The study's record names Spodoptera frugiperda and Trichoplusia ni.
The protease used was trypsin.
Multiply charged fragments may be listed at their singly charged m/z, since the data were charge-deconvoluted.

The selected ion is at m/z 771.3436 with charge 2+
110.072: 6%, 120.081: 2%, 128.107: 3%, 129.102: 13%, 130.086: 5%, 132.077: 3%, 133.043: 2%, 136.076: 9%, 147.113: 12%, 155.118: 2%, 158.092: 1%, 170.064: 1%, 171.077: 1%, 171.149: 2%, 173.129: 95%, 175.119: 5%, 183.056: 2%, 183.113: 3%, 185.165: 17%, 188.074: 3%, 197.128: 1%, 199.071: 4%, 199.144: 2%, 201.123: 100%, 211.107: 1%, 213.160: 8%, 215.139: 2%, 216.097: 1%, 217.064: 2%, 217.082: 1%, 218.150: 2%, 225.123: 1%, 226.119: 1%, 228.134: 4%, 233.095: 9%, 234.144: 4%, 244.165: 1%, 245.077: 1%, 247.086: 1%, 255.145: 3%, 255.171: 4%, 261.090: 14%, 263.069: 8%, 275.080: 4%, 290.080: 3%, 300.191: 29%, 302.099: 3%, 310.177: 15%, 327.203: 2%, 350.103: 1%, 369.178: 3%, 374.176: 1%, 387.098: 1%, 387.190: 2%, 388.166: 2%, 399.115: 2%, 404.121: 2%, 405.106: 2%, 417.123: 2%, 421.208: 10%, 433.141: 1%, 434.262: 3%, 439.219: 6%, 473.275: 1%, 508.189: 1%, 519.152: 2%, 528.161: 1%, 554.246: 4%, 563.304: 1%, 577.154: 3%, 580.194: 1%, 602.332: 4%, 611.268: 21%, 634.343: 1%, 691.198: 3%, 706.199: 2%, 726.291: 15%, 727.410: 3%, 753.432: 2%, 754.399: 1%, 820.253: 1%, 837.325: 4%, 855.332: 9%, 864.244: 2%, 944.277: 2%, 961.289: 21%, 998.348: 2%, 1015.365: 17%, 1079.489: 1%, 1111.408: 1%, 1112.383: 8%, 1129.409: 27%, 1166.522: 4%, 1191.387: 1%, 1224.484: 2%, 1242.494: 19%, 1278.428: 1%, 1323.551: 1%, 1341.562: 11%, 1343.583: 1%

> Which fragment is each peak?
mz,ion
147.113,y1
310.177,y2
439.219,y3
554.246,y4
611.268,y5
726.291,y6
855.332,y7
1015.365,y8
508.189,y8^2+
1129.409,y9
1242.494,y10
1341.562,y11
201.123,b2
300.191,b3
129.102,y1-H2O
130.086,y1-NH3
421.208,y3-H2O
837.325,y7-H2O
998.348,y8-NH3
1111.408,y9-H2O
1112.383,y9-NH3
1224.484,y10-H2O
1323.551,y11-H2O
183.113,b2-H2O
173.129,a2
171.149,int. VV-CO
185.165,int. VL-CO
199.144,int. VV
213.160,int. VL
217.082,int. ED-CO
228.134,int. LN
245.077,int. ED
247.086,int. NC(+57.02)-CO
275.080,int. NC(+57.02)
290.080,int. C(+57.02)E
302.099,int. EDG
327.203,int. VLN
387.098,int. C(+57.02)ED-H2O
388.166,int. LNC(+57.02)
404.121,int. NC(+57.02)E
405.106,int. C(+57.02)ED
417.123,int. EDGD
519.152,int. NC(+57.02)ED
133.043,immonium C(cam)
136.076,immonium Y

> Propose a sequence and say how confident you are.
TVVLNC(+57.02)EDGDEYK, probability 99%

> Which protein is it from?
Uncharacterized protein LOC118267429 isoform X1 (LOC118267429, A0A9R0D1Y8, Spodoptera frugiperda), residues 806 to 818 (shared; other genes: 1).

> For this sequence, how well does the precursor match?
A theoretical m/z of 771.3430 puts the error at +0.7 ppm.

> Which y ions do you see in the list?
y1, y2, y3, y4, y5, y6, y7, y8, y9, y10 and y11.